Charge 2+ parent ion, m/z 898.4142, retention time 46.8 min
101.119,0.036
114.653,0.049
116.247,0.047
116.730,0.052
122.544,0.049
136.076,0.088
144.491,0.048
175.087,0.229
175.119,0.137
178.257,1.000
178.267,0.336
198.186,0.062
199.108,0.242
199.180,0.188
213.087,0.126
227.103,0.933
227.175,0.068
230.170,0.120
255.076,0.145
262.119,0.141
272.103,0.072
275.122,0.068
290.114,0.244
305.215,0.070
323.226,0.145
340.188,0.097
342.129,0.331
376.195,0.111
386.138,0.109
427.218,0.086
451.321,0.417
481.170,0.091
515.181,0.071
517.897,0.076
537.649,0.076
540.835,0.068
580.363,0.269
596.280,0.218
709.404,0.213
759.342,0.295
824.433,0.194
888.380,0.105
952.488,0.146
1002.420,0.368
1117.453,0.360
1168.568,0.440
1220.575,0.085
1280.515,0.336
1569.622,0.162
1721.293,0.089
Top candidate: (+42.01)-MDPEISEQDEEK(+304.21)
Conf.: high
Runners-up: nothing close
Calculated monoisotopic mass: 1794.8154 Da | Share of listed intensity explained: 20% | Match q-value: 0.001 | Protein match: Rieske domain-containing protein (Rfesd, Q8K2P6) | Species: Mus musculus | Neutral mass: 1794.814 Da
Fragment matches:
305.22 → whole tag
386.14 → b3
451.32 → y1
515.18 → b4
580.36 → y2
709.40 → y3
824.43 → y4
952.49 → y5
1168.57 → y7

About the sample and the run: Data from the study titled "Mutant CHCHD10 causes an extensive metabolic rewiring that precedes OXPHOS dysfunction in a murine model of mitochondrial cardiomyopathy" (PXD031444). Source organism: Mus musculus. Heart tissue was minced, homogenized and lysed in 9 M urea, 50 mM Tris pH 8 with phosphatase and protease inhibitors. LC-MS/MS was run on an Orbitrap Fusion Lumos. Sample details: material: heart. Digested with trypsin. MS/MS on Orbitrap Fusion Lumos, fragmentation by HCD.